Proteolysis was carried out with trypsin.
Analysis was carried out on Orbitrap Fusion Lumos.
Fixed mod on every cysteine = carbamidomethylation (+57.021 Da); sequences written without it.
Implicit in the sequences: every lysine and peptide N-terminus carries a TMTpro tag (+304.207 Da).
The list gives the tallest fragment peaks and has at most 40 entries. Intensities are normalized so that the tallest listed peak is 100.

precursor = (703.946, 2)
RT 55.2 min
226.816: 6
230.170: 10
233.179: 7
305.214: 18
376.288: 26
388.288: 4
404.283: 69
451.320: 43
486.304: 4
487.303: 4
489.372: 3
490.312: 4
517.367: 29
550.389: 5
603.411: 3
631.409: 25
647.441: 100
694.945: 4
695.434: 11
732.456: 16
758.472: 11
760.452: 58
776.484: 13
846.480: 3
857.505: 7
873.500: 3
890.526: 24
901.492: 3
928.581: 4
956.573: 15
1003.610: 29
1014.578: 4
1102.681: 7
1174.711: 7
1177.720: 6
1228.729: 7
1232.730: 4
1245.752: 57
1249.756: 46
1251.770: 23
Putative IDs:
- VINEPVK, probability 0.99
Modifications: only the fixed ones; Theoretical neutral mass: 1405.8790 Da; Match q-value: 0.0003; Neutral mass: 1405.877 Da; Stretches of unproven order: none
Peak annotations: {"451.320": "y1 +K", "550.389": "y2 +V", "647.441": "y3 +P", "776.484": "y4 +E", "890.526": "y5 +N", "1003.610": "y6 +I", "404.283": "b1 +V", "517.367": "b2 +I", "631.409": "b3 +N", "760.452": "b4 +E", "857.505": "b5 +P", "956.573": "b6 +V", "758.472": "y4-H2O", "873.500": "y5-NH3", "376.288": "a1", "489.372": "a2", "603.411": "a3", "732.456": "a4", "928.581": "a6", "694.945": "prec-H2O^2", "695.434": "prec-NH3^2", "305.214": "cleaved tag"}